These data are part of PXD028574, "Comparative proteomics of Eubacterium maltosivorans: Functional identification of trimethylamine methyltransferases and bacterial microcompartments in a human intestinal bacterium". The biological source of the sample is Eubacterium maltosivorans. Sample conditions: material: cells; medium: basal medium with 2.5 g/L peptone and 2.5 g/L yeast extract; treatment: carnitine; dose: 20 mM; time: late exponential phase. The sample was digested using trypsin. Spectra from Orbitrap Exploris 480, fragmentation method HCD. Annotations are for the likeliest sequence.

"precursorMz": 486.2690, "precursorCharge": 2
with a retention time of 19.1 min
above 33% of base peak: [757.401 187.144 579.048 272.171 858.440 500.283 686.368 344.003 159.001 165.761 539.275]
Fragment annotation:
y2: 272.171
y4: 500.283
y5: 686.368
y6: 757.401
y7: 858.440
a2: 187.144
Likeliest peptide: ITAWVEPR [0.99]
Modifications: none | Precursor error: -0.2 ppm | Intensity explained: 62% | Neutral mass: 970.523 Da